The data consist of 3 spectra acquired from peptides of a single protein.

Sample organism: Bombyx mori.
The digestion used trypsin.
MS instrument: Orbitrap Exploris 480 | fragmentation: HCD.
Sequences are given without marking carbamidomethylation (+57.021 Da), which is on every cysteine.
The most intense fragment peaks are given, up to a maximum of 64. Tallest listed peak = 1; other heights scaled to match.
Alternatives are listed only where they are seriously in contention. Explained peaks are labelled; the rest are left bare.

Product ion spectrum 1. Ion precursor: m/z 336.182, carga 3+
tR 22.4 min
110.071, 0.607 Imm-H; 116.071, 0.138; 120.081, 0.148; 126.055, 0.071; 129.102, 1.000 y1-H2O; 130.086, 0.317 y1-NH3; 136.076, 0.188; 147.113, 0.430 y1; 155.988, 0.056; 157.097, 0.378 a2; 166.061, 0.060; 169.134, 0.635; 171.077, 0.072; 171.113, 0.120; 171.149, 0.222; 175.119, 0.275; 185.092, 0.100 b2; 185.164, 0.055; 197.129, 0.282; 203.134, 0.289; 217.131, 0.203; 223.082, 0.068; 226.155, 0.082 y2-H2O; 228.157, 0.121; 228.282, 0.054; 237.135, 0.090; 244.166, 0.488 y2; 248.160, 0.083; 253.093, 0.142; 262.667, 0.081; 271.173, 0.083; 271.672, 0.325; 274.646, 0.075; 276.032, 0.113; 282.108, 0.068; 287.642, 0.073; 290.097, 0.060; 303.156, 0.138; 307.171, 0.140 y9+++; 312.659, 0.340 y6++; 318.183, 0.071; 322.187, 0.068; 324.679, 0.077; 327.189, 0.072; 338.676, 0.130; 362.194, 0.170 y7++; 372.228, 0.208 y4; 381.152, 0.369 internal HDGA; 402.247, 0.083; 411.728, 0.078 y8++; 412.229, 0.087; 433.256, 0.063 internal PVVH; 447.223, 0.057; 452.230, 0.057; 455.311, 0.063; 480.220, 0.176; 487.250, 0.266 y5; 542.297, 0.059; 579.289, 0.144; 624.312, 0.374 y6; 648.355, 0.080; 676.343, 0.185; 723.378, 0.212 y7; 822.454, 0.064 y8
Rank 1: SPVVHDGAPK
Certainty: 99%
Competing matches: none

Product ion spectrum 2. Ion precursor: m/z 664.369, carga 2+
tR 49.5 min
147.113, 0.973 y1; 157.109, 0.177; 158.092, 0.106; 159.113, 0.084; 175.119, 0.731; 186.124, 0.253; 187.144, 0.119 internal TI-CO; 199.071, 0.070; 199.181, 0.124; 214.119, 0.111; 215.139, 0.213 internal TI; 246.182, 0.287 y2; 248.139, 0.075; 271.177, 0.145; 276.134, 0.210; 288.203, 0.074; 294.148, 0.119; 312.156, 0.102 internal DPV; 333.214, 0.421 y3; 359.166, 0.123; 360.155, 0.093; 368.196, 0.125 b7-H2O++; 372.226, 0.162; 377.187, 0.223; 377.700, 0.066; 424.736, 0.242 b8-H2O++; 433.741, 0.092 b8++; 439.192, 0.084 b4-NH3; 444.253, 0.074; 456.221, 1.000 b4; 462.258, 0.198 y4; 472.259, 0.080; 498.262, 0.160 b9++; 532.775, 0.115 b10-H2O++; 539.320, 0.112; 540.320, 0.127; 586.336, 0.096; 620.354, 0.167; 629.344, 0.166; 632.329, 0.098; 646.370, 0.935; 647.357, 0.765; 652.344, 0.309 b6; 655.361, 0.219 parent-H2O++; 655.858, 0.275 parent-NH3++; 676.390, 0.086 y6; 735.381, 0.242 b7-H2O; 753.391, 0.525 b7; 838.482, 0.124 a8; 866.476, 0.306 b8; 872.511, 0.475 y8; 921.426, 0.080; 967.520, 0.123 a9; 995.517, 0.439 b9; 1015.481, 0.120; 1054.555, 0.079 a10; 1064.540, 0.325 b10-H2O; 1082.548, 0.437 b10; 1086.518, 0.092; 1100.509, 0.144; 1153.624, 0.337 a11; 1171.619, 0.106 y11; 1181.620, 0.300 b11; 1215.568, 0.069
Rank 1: RPSDPVTIESVK
Certainty: 90%
Competing matches: none

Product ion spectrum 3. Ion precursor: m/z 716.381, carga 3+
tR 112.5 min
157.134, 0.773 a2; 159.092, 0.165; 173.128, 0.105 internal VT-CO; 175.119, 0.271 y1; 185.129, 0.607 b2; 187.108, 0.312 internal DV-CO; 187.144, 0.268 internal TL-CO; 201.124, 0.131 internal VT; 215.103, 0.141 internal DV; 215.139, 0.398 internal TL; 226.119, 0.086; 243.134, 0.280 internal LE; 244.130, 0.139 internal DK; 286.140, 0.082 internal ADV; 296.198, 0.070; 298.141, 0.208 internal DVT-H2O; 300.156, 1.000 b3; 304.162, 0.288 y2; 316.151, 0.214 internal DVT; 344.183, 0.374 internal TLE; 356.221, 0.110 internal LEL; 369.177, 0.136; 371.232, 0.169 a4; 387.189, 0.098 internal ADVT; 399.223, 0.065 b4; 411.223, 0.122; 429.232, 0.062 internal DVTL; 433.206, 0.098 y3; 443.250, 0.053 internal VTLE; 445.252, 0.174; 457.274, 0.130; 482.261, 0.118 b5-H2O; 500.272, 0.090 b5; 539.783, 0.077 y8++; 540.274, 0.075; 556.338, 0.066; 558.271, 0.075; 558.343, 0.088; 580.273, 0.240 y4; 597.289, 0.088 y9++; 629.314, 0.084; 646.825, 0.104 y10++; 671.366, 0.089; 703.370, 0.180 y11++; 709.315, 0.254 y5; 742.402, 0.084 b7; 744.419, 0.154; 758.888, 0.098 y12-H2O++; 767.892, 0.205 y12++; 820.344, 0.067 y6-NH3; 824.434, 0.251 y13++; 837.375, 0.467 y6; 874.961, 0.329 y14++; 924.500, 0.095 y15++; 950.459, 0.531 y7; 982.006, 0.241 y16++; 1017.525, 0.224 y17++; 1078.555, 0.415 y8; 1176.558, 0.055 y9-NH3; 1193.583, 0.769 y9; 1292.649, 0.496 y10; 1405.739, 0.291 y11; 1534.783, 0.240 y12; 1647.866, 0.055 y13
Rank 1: IADVTLELVDKLQEFEER
Certainty: 99%
Competing matches: none

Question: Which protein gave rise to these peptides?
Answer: Peroxisomal multifunctional enzyme type 2 (101745499, A0A8R2AN00).

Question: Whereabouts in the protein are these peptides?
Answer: RPSDPVTIESVK (258-269), IADVTLELVDKLQEFEER (287-304), SPVVHDGAPK (657-666).

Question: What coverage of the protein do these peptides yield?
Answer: The covered part amounts to 40 of 722 residues (6%).